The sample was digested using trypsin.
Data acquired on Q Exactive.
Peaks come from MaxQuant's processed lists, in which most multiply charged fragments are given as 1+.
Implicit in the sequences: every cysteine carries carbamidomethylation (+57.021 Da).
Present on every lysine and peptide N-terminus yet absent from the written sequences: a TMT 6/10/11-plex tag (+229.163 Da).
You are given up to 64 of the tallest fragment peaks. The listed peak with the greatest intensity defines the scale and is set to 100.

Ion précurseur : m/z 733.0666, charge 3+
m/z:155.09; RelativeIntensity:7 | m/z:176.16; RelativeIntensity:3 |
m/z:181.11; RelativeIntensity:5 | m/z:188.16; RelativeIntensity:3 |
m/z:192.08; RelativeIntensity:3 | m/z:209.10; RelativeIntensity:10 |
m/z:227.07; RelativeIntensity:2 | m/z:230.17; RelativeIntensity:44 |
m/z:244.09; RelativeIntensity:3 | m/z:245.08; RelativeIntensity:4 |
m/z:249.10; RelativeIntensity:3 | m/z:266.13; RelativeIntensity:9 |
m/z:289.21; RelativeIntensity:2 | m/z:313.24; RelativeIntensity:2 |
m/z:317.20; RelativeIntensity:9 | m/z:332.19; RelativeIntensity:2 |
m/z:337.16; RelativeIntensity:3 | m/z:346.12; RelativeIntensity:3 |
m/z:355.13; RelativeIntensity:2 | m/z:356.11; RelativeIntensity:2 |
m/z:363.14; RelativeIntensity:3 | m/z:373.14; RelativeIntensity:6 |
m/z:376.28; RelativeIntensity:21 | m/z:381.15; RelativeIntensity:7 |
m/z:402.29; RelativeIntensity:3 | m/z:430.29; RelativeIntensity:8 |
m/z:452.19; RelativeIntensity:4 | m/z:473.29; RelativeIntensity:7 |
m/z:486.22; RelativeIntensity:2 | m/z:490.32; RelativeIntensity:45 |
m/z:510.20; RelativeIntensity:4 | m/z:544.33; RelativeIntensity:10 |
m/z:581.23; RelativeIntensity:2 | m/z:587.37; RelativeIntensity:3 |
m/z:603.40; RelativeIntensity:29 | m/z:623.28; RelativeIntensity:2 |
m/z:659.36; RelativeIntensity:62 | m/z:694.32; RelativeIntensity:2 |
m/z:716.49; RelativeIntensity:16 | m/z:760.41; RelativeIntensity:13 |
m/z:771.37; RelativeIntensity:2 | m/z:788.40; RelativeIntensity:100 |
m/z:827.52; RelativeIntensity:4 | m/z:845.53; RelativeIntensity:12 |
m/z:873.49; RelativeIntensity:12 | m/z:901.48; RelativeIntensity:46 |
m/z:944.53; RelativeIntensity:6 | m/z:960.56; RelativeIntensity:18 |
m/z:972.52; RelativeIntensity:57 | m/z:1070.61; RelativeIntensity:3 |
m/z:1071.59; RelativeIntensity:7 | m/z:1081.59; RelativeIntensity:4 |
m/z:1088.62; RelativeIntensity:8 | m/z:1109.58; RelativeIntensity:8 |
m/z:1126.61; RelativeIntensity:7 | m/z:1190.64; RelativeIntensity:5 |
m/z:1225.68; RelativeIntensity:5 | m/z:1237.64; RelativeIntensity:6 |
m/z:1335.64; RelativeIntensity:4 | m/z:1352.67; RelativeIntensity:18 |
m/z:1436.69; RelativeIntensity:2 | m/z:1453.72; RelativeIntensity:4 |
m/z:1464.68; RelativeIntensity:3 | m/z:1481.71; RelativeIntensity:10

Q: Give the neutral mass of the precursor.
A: M = (m/z − 1.00728) × 3 = 2196.178 Da.

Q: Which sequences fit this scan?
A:
#1 SLNDEIAHQDELINK (high, 99%)

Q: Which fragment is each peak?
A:
ion	m/z
AH-CO internal	181.11
AH internal	209.10
DE-H2O internal	227.07
intact tag	230.17
QD internal	244.09
DE internal	245.08
HQ internal	266.13
a1	289.21
b1	317.20
AHQ internal	337.16
QDE-H2O internal	355.13
QDE internal	373.14
y1	376.28
HQD internal	381.15
a2	402.29
b2	430.29
AHQD internal	452.19
y2-NH3	473.29
QDEL internal	486.22
y2	490.32
HQDE internal	510.20
b3	544.33
y3	603.40
b4	659.36
y4	716.49
a5	760.41
b5-NH3	771.37
b5	788.40
y5-H2O	827.52
y5	845.53
a6	873.49
b6	901.48
a7	944.53
y6	960.56
b7	972.52
y7-H2O	1070.61
y7-NH3	1071.59
a8	1081.59
y7	1088.62
b8	1109.58
y8	1225.68
b9	1237.64
b10-NH3	1335.64
b10	1352.67
a11	1453.72
b11-NH3	1464.68
b11	1481.71

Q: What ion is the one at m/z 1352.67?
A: What appears at m/z 1352.67 is b10, namely the first 10 residues (SLNDEIAHQD), charge 1+.